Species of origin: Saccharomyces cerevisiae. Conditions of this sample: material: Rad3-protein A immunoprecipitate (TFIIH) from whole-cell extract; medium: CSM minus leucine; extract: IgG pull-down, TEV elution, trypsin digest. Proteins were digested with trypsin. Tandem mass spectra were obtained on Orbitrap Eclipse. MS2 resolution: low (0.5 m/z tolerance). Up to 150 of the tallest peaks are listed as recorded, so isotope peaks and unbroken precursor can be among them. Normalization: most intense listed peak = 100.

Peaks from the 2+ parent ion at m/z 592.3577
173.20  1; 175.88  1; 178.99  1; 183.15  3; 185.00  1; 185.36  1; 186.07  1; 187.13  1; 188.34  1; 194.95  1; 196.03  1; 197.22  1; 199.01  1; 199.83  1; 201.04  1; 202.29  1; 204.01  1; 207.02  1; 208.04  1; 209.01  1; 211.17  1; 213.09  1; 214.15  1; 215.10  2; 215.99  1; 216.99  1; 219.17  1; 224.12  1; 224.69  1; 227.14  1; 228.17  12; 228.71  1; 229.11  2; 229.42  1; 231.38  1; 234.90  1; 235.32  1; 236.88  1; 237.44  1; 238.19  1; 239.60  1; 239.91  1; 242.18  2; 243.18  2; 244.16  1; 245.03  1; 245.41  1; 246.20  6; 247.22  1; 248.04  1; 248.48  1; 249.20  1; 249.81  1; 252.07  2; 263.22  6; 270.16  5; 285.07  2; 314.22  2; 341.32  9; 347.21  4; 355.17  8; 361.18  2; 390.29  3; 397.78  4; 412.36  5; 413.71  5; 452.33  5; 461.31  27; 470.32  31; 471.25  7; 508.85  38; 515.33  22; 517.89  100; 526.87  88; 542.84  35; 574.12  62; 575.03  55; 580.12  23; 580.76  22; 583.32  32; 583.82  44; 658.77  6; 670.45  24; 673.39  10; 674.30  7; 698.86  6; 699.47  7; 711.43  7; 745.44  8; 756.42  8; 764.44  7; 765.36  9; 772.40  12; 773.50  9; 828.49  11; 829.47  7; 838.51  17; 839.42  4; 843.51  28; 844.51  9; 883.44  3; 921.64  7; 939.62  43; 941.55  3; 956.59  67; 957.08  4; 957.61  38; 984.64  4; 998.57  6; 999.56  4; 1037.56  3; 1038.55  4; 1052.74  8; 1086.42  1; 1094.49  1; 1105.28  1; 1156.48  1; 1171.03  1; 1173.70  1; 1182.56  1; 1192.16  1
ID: VKLAVLSYYK
Match confidence: 0.99
Precursor error: -0.3 ppm; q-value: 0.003; Protein's organism: Saccharomyces cerevisiae; Precursor neutral mass: 1182.701 Da
Labelled peaks: 956.59 (y(8)) | 583.82 (precursor-H2O 2+) | 542.84 (y(9) 2+) | 843.51 (y(7)) | 228.17 (b(2)) | 772.40 (y(6)) | 673.39 (y(5)) | 341.32 (b(3)) | 844.51 (y(7) isotope) | 711.43 (b(7)) | 412.36 (b(4)) | 1037.56 (b(9))